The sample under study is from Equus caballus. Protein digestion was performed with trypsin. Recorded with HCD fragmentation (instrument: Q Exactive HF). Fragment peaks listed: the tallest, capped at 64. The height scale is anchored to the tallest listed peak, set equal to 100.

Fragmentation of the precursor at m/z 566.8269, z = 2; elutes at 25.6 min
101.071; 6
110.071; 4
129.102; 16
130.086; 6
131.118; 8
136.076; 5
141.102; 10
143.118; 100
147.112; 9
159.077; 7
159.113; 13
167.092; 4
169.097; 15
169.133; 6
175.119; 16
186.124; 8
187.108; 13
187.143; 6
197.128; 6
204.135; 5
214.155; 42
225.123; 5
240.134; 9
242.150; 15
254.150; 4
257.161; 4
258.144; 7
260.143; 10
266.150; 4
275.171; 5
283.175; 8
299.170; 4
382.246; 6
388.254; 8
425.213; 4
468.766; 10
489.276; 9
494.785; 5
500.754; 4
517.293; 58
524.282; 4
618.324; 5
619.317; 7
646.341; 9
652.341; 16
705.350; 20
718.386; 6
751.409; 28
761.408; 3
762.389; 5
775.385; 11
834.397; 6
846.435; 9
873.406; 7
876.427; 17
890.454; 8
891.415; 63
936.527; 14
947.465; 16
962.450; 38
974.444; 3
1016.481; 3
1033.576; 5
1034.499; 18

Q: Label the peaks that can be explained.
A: 517.293 -> y8++ | 751.409 -> y6 | 175.119 -> y1 | 652.341 -> y5 | 936.527 -> y7 | 468.766 -> y7++ | 169.133 -> a2 | 197.128 -> b2 | 382.246 -> b3 | 101.071 -> imm Q | 136.076 -> imm Y | 1033.576 -> y8 | 425.213 -> y3 | 524.282 -> y4

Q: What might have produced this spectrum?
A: VPK[+57.0215]VQVYSR - fairly confident

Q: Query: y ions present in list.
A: y1, y3, y4, y5, y6, y7 and y8.

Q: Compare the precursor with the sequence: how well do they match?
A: Theoretical m/z 566.8273; mass error -0.7 ppm.

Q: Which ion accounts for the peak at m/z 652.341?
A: For m/z 652.341, the assignment is y5: the last 5 residues (QVYSR), charge 1+.

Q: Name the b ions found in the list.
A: b2 and b3.